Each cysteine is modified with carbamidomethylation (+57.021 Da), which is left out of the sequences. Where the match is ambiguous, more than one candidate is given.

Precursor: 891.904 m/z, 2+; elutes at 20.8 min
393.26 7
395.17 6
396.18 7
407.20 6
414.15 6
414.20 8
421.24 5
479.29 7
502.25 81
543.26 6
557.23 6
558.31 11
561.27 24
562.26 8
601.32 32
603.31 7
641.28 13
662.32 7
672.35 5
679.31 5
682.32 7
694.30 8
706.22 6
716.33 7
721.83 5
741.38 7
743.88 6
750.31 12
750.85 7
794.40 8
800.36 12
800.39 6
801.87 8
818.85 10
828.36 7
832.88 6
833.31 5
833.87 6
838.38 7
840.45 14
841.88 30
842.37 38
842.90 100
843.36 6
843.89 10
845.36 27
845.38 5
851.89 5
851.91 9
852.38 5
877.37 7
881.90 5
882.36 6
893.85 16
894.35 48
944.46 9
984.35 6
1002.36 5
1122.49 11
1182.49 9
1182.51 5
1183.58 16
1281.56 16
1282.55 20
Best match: IAVHHNS(ph)VEDVPEEK
Match confidence: confident
Chemical formula: C73H116N21O29P
Matched intensity: 31%
Bonds covered: 8 of 14
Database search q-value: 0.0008
Source protein: Zinc fingers and homeoboxes protein 1 (ZHX1, Q9UKY1)
Residues: 196-210
Neutral mass: 1781.793 Da
Stretches of unproven order: I1-V3, E9-D10, P12-E14
Assignments:
* 502.25 = y4
* 601.32 = y5
* 845.38 = y7
* 944.46 = y8
* 750.31 = y12(2+)
* 558.31 = b5
* 672.35 = b6
* 1182.49 = b10
* 1281.56 = b11
* 641.28 = b11(2+)
* 818.85 = b14(2+)
* 828.36 = y7-17
* 750.85 = y13-98(2+)
* 741.38 = b7-98
* 840.45 = b8-98
* 1183.58 = b11-98

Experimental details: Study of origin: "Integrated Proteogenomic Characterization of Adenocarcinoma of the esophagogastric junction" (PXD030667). Biological source: Homo sapiens. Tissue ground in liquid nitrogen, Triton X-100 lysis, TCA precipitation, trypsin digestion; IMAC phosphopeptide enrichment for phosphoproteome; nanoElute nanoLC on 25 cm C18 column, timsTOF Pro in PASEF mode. Proteolysis: trypsin.